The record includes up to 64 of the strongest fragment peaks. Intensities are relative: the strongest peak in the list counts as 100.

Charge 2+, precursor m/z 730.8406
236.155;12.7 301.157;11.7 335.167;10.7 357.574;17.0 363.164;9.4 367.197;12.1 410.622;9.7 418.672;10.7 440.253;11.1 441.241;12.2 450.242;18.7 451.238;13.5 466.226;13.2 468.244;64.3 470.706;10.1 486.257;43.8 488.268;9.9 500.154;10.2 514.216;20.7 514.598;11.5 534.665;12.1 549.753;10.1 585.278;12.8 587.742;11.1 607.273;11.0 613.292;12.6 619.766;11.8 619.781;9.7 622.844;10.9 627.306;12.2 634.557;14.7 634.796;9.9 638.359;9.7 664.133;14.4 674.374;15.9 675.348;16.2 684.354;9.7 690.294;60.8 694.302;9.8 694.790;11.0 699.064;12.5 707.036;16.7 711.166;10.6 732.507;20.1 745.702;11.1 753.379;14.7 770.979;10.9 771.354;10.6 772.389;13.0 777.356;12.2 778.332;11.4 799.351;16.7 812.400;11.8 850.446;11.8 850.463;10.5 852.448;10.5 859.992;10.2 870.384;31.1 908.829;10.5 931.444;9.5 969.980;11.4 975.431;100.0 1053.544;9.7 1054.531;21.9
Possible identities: {"VSPTTPTSPTEGEAS": 0.60}
Measured neutral mass: 1459.667 Da
Peak assignments:
367.197 → b4-H2O
468.244 → b5-H2O
486.257 → b5
514.216 → internal PTEGE
684.354 → b7
690.294 → y7
753.379 → b8-H2O
850.446 → b9-H2O
975.431 → y10

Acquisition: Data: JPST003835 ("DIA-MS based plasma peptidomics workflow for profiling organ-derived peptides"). The sample derives from Mus musculus. Peptides analyzed as is, no protease digest. MS instrument: timsTOF HT.